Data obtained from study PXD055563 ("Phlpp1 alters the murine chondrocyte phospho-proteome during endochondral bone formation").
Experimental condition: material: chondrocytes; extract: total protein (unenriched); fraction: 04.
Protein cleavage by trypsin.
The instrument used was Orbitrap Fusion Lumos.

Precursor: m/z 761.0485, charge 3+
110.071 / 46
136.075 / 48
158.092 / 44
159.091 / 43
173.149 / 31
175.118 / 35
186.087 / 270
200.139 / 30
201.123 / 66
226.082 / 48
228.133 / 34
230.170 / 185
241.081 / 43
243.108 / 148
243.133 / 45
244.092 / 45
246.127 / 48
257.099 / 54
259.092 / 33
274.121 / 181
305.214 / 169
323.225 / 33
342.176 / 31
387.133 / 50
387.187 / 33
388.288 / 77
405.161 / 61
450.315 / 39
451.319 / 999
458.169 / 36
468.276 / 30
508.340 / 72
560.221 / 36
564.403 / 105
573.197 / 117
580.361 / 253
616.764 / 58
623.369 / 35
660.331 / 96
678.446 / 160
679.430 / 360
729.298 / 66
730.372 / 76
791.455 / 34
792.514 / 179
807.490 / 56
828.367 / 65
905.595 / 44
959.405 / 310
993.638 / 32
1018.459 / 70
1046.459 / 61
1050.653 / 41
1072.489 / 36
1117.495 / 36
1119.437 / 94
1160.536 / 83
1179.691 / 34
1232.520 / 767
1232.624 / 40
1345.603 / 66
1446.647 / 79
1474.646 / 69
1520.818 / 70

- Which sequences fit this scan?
  1. LC[+57.0215]MVRPC[+57.0215]EADLEENIK[+304.2071] (prob. 99%)

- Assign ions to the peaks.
  200.14: NI-CO internal, 226.08: EN-H2O internal, 228.13: NI internal, 241.08: EE-H2O internal, 243.13: LE internal, 244.09: EN internal, 246.13: a2, 259.09: EE internal, 274.12: b2, 305.21: tag ion, 387.13: PC[+57.0215]E internal, 405.16: b3, 451.32: y1, 458.17: PC[+57.0215]EA internal, 564.40: y2, 573.20: PC[+57.0215]EAD internal, 616.76: b10++, 660.33: b5, 678.45: y3, 807.49: y4, 1018.46: a8, 1046.46: b8, 1117.50: b9, 1232.52: b10, 1345.60: b11, 1446.65: a12, 1474.65: b12

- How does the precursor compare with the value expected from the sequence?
  Using the theoretical m/z of 761.0485, one obtains an error of 0.0 ppm.

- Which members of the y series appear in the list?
  y1, y2, y3 and y4.

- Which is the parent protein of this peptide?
  CCN family member 2 (Ccn2, P29268), residues 235 to 250 (shared; other genes: 1).

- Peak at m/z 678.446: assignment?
  The ion y3 gives the peak at m/z 678.446; it corresponds to the last 3 residues (NIK), charge 1+.